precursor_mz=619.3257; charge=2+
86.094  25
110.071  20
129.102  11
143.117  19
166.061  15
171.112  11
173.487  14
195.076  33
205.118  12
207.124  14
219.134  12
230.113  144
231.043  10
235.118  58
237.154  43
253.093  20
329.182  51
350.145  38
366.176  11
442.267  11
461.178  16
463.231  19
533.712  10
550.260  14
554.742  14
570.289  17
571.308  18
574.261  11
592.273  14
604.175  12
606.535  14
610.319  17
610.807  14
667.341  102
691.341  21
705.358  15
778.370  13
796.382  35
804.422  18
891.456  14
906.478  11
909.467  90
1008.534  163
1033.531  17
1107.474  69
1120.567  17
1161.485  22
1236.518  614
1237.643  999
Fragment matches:
1237.643	precursor
1008.534	y9
230.113	b2
667.341	y6
909.467	y8
329.182	b3
350.145	internal PHD
796.382	y7
86.094	imm L/I
110.071	imm H
463.231	internal PHDI
571.308	b5
1120.567	b10
610.319	precursor-H2O 2+
1033.531	b9
570.289	y5
891.456	y8-H2O
550.260	internal PHDIS
610.807	precursor-NH3 2+
778.370	y7-H2O
205.118	y2
442.267	b4
366.176	internal HDI
Candidate sequences:
1. TQVIEPHDISV (99%)
Theoretical neutral mass: 1236.6350 Da | Precursor error: +1.5 ppm | Share of listed intensity explained: 62% | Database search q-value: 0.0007 | Taxon: Homo sapiens | Residues whose order the peaks leave open: T1-Q2, H7-I9

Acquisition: This sample is of Homo sapiens origin. Sample conditions: run type: fraction series; strain: SK-N-MC expressing HLA-A*02:01; material: cells; health: Ewing sarcoma; treatment: untreated; extract: HLA class I peptides (bb7.2 immunoprecipitation); fraction: 8. Peptides analyzed as is, no protease digest. The peptides were measured on Orbitrap Fusion.